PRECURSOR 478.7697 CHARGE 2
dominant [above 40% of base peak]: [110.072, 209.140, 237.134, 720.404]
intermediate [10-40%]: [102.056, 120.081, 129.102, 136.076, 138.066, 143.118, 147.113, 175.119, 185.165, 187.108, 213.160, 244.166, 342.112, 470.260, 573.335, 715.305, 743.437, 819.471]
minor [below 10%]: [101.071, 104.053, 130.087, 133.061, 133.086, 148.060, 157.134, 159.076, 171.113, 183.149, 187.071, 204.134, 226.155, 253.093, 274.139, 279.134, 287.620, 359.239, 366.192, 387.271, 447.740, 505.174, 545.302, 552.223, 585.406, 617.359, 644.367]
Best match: HVFGEVLR
Estimated probability: 0.99
Molecular formula: C44H69N13O11
Theoretical neutral mass: 955.5240 Da
Share of listed intensity explained: 61%
Termini: one end was not made by the enzyme
Residues whose order the peaks leave open: G4-E5, V6-L7
Annotated peaks: 175.119 (y1+ +R), 387.271 (y3+ +VL), 573.335 (y5+ +GE), 720.404 (y6+ +F), 819.471 (y7+ +V), 237.134 (b2+ +HV), 366.192 (b3-H2O+), 209.140 (a2+), 470.260 (parent-NH3++), 159.076 (GE-CO internal), 185.165 (VL-CO internal), 187.071 (GE internal), 213.160 (VL internal), 102.056 (immonium E), 110.072 (immonium H), 120.081 (immonium F)

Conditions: Digestion enzyme: trypsin. These spectra were measured on Q Exactive.